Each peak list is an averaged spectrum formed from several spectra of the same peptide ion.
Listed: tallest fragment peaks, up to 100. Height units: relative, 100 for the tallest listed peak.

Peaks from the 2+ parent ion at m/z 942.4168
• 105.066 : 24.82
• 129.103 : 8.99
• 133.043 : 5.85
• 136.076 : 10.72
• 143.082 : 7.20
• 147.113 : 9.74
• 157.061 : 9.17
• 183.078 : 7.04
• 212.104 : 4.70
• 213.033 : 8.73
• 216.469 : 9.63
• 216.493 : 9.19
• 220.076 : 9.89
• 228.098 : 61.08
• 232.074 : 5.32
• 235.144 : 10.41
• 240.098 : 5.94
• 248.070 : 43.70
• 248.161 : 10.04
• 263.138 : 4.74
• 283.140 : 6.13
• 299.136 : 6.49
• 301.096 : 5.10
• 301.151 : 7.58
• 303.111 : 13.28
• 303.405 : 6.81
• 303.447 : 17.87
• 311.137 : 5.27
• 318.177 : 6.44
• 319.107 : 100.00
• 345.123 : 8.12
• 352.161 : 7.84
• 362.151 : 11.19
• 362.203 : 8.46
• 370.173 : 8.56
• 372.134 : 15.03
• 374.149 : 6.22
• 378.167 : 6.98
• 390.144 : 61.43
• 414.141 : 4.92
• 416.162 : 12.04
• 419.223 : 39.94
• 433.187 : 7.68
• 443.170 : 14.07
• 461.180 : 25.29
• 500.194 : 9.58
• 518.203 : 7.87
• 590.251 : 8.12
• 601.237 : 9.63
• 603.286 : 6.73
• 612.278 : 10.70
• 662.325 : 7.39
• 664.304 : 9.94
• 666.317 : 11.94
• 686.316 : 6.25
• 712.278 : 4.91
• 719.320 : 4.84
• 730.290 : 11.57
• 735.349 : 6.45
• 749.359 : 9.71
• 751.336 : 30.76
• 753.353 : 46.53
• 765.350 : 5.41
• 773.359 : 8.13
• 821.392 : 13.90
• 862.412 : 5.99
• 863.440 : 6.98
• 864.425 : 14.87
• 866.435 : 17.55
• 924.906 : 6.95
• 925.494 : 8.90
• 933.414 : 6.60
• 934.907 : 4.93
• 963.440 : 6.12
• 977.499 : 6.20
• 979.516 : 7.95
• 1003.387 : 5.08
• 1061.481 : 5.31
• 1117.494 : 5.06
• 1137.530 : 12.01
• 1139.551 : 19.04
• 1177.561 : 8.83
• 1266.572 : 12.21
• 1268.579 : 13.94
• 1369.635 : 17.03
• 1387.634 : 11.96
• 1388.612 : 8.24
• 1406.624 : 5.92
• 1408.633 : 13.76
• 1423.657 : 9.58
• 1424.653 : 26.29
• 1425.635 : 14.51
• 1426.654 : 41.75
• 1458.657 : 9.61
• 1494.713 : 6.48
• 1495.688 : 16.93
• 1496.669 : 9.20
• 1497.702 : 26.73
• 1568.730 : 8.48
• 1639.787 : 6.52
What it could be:
#1 SC[Carbamidomethyl]AAAGTEC[Carboxymethyl]LISGWGNTK (prob. 0.99)
Calculated mass: 1882.8189 Da
Residues the ladder does not order: S1-C2, T7-I11, G13-W14
Matched peaks: 129.103: y1-H2O; 133.043: immonium C(cam); 147.113: y1; 220.076: a2; 248.070: b2; 248.161: y2; 301.096: b3-H2O; 301.151: int(AAGT); 303.111: int(C[Carbamidomethyl]AA); 319.107: b3; 362.151: a4; 362.203: y3; 372.134: b4-H2O; 374.149: int(C[Carbamidomethyl]AAA); 390.144: b4; 419.223: y4; 433.187: a5; 443.170: b5-H2O; 461.180: b5; 500.194: b6-H2O; 518.203: b6; 601.237: b7-H2O; 662.325: y6; 730.290: b8-H2O; 749.359: y7; 933.414: parent-H2O++; 1406.624: y13-NH3; 1423.657: y13

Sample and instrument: Source organism: Escherichia coli. Fragmentation was carried out by HCD.